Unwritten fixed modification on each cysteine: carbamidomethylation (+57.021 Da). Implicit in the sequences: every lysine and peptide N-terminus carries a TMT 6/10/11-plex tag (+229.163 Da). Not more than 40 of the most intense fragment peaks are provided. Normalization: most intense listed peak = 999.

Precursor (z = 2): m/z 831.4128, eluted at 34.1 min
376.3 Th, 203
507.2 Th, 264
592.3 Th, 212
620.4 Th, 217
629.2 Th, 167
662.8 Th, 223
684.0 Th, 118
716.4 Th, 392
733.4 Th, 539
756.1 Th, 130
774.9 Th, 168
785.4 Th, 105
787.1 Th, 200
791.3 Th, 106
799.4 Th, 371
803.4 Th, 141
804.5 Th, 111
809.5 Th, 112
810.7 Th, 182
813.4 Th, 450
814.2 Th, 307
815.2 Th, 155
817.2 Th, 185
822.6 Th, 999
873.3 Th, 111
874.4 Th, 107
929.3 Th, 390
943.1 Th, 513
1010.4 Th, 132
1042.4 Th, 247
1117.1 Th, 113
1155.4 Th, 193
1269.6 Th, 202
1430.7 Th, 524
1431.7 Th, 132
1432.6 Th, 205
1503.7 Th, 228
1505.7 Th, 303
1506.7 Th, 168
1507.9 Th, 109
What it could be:
1. YNIIYNMSSDGR (0.99)
Elemental formula: C69[13C]4H113N18[15N]O23S; Monoisotopic mass: 1660.8082 Da; Bonds covered: 6 of 11; From protein: Cytochrome P450 4A14 (Cyp4a14, O35728); Position in protein: 236-247; Neutral mass: 1660.811 Da; Order taken from the database: Y5-N6, M7-D10, G11-R12
Matched peaks: 822.6 = prec-H2O 2+ | 733.4 = b4 | 1430.7 = b10 | 716.4 = b4-NH3 | 929.3 = y8 | 507.2 = b2 | 1042.4 = y9 | 620.4 = b3 | 592.3 = a3 | 1269.6 = y11 | 1155.4 = y10 | 1010.4 = b6 | 1431.7 = b10 13C

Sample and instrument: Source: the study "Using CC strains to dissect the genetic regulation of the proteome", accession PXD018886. Organism: Mus musculus. Liver lysed in urea/EPPS, reduced, alkylated, Lys-C/trypsin digested, TMT11plex labelled with pooled reference channel, basic pH reversed-phase fractionation (12 of 24 fractions), nanoLC on Accucore C18, Orbitrap Fusion Lumos SPS-MS3. The sample: material: liver; strain: Collaborative Cross inbred strains (mixed); mixed: 10 Collaborative Cross mice of both sexes plus pooled reference channel. Peptides were produced with trypsin as the protease. How were the spectra acquired? On Orbitrap Fusion Lumos, using CID. Low-resolution MS/MS; allow 0.5 m/z on fragment masses.